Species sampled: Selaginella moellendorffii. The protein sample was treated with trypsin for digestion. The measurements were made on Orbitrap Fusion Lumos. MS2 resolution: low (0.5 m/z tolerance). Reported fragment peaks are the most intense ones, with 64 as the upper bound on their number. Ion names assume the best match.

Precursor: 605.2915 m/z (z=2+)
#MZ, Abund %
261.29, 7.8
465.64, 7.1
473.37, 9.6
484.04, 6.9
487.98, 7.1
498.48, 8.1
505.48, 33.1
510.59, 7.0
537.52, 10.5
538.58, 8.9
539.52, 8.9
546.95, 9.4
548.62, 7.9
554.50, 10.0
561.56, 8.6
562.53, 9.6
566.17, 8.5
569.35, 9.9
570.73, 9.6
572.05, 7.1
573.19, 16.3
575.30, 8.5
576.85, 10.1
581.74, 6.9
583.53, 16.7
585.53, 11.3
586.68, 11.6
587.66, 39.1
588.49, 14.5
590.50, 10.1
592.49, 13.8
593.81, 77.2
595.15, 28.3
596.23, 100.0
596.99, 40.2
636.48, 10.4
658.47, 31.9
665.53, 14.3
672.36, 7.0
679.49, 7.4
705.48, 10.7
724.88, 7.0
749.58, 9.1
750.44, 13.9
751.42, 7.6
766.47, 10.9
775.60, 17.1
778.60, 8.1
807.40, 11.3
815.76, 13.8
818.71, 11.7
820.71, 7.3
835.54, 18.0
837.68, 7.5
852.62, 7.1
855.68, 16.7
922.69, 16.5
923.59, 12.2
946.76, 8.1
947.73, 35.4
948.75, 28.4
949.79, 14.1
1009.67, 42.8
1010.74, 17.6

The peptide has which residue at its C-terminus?
R = arginine.

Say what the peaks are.
505.48 y9++, 596.23 parent-H2O++, 665.53 y5, 775.60 b8, 778.60 y6, 835.54 y7, 922.69 y8, 923.59 y8 iso1, 1009.67 y9, 1010.74 y9 iso1

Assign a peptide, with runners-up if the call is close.
  SLSSGLDDYPR (confidence 99%)

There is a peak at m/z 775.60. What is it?
Identity of m/z 775.60: b8 - the first 8 residues (SLSSGLDD), charge 1+.

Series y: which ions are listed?
y5, y6, y7, y8 and y9.

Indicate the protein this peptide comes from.
Mannosyl-oligosaccharide glucosidase (SELMODRAFT_165919, D8QXV8), residues 565 to 575 (not unique: other genes encoding it, 1).